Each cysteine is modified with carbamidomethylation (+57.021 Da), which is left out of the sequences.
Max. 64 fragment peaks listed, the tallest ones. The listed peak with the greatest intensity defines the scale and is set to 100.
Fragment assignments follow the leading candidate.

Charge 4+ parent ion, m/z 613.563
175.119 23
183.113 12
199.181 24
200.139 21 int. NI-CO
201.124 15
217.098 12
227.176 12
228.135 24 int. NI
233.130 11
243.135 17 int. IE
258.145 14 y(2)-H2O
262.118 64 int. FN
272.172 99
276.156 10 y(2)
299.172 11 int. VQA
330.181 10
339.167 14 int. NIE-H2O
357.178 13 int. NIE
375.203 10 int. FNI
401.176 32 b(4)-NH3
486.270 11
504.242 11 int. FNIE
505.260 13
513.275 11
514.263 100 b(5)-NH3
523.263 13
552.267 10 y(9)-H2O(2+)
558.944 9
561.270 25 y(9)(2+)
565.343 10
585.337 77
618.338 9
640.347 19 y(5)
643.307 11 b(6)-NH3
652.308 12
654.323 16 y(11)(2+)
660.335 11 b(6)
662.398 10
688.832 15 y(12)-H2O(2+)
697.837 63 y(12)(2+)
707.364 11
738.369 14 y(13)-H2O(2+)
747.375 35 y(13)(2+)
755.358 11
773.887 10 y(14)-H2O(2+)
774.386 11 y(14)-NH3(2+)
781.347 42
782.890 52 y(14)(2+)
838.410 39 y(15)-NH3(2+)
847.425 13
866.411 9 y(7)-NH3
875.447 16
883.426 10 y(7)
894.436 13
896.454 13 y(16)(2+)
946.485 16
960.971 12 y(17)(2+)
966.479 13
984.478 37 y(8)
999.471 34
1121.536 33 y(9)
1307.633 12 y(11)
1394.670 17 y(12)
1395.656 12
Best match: GVFNIEVQAVSSVHTQDNHLEK
Confidence: 0.99
Modified residues: none; Chemical formula: C106H167N31O36; Theoretical neutral mass: 2450.2190 Da; Cleavages seen: 11 of 21; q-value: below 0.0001; Protein match: Dedicator of cytokinesis protein 8 (DOCK8, Q8NF50); Location: 720-741; Species: Homo sapiens; Neutral mass: 2450.223 Da; Residues whose order the peaks leave open: G1-I5, V7-Q8, S12-V13, Q16-D17, N18-L20, E21-K22
Likely also present: HSQAVEELAEQLEQTK, charge 3, m/z 613.97; its peaks: y(4) 505.260, b(5) 523.263, b(6) 652.308, b(7) 781.347, y(7) 875.447, b(8) 894.436, y(8) 946.485

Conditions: organism=Homo sapiens. Sample conditions: time: 7 h; method: label-free. The proteins had been digested by trypsin. Fragmentation technique: HCD.